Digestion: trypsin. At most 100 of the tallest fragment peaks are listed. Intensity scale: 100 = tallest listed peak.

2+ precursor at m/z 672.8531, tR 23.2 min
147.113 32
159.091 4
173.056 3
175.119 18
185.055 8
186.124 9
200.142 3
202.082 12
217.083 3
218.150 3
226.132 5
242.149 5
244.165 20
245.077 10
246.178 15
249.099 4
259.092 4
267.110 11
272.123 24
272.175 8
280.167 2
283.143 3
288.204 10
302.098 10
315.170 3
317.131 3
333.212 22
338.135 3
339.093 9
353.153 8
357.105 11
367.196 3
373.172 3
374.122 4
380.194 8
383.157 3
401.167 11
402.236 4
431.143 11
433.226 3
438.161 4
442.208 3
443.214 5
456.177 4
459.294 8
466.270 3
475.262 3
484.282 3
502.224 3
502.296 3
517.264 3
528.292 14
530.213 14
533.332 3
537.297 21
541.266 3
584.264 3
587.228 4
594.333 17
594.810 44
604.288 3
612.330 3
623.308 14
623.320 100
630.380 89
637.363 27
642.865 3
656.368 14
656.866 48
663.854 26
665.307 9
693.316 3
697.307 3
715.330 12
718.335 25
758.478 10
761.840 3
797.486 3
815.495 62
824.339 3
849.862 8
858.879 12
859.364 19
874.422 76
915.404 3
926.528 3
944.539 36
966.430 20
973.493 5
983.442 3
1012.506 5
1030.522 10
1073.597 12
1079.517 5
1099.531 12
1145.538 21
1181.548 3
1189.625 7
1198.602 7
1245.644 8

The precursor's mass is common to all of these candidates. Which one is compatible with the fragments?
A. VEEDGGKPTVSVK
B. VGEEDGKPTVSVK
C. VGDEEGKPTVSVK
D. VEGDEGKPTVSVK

(C)
Matched b and y ions by option: 15 for A, 16 for B, 21 for C and 17 for D.

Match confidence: 99%
Labelled peaks: {"147.11": "y1 +K", "246.18": "y2 +V", "333.21": "y3 +S", "533.33": "y5 +TV", "630.38": "y6 +P", "758.48": "y7 +K", "815.50": "y8 +G", "944.54": "y9 +E", "1073.60": "y10 +E", "537.30": "y10(2+)", "594.81": "y11(2+) +D", "1245.64": "y12 +G", "623.32": "y12(2+)", "272.12": "b3 +VGD", "401.17": "b4 +E", "530.21": "b5 +E", "587.23": "b6 +G", "715.33": "b7 +K", "1012.51": "b10 +PTV", "1099.53": "b11 +S", "1198.60": "b12 +V", "797.49": "y8-H2O", "926.53": "y9-H2O", "528.29": "y10-H2O(2+)", "383.16": "b4-H2O", "697.31": "b7-H2O", "541.27": "b11-H2O(2+)", "1181.55": "b12-NH3", "373.17": "a4", "663.85": "precursor-H2O(2+)", "173.06": "internal GD", "186.12": "internal GK", "217.08": "internal DE-CO", "245.08": "internal DE", "259.09": "internal EE", "302.10": "internal GDE", "374.12": "internal DEE", "431.14": "internal GDEE"}